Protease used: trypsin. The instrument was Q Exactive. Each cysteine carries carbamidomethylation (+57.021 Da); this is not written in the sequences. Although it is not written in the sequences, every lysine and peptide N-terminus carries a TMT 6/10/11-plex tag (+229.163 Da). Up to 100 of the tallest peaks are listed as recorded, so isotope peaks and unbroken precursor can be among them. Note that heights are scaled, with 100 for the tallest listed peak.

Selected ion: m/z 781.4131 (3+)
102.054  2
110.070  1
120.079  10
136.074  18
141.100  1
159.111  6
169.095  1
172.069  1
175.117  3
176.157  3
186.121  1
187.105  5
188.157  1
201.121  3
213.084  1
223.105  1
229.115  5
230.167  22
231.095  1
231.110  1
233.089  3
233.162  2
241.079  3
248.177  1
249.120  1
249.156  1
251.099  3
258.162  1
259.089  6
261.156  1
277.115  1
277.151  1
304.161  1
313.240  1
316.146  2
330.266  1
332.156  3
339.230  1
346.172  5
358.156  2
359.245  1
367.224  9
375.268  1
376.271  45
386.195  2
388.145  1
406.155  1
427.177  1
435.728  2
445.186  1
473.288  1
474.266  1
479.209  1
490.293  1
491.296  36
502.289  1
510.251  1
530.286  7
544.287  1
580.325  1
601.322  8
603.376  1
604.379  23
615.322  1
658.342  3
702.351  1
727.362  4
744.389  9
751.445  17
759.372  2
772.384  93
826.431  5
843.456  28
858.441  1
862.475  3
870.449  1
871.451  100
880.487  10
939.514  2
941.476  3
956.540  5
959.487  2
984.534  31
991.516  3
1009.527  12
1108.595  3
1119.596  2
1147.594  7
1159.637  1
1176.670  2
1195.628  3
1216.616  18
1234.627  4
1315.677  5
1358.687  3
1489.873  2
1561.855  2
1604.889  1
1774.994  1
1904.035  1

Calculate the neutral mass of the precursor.
Taking the proton mass 1.00728 off the m/z and then multiplying by 3 gives 2341.217 Da.

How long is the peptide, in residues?
Length: 16 residues.

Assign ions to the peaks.
b6 at 871.451, b5 at 772.384, y1 at 376.271, y2 at 491.296, b7 at 984.534, a6 at 843.456, y3 at 604.379, whole tag at 230.167, b9-H2O at 1216.616, Y immonium at 136.074, y4 at 751.445, y6 at 1009.527, y5 at 880.487, F immonium at 120.079, a5 at 744.389, b1 at 367.224, b3 at 601.322, b2 at 530.286, b8 at 1147.594, int(EE) at 259.089, int(SV-CO) at 159.111, b10-H2O at 1315.677, a7 at 956.540, int(SV) at 187.105, int(VE) at 229.115, b9 at 1234.627, y8 at 1195.628, b4 at 658.342, int(YS) at 251.099, y9 at 1358.687, y7 at 1108.595, int(VE-CO) at 201.121, y5-H2O at 862.475, int(YS-H2O) at 233.089, y6-H2O at 991.516, int(EE-H2O) at 241.079, E immonium at 102.054, int(SVE) at 316.146, int(FL-CO) at 233.162, int(VEE) at 358.156, a8 at 1119.596, int(EEF) at 406.155, int(EF-CO) at 249.120, int(EF) at 277.115, int(YS-CO) at 223.105, int(IY) at 277.151, int(YSVE) at 479.209, int(SVEE) at 445.186, int(EE-CO) at 231.095, H immonium at 110.070, int(EEF-H2O) at 388.145, int(IY-CO) at 249.156, y1-NH3 at 359.245, int(FL) at 261.156, a2 at 502.289, a1 at 339.230, y2-H2O at 473.288, int(SV-H2O) at 169.095, int(GN) at 172.069, y2-NH3 at 474.266

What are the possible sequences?
1) HYAGNVIYSVEEFLDK (99%)

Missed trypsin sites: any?
Zero missed sites.

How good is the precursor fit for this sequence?
We calculate m/z 781.4193, so the error is -7.9 ppm.

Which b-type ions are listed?
b1, b2, b3, b4, b5, b6, b7, b8 and b9.

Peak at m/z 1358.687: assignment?
Peak m/z 1358.687 -> y9: the last 9 residues (YSVEEFLDK), charge 1+.